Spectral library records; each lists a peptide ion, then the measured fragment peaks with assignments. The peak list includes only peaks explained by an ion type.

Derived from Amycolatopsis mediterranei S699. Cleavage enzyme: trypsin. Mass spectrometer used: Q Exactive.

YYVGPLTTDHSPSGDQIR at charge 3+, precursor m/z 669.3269
155.082 4 internal-GP
175.119 11 y1
254.149 2 internal-VGP
268.165 2 internal-GPL
299.139 100 a2
320.161 3 internal-YVG
327.133 44 b2
416.260 12 y3
528.263 2 internal-PLTTD
606.791 3 y11++
648.301 4 y12-H2O++
657.307 10 y12++
713.847 3 y13++
762.371 10 y14++
762.871 14 y14++ 13C
772.394 31 y7
781.876 8 y15-H2O++
782.386 14 y15-NH3++
790.886 23 y15++
791.387 42 y15++ 13C
831.915 10 y16-NH3++
840.424 20 y16++
859.426 19 y8
921.944 3 y17++
996.486 17 y9
1111.501 3 y10
1112.509 4 y10 13C
1212.544 8 y11
Probability: 99%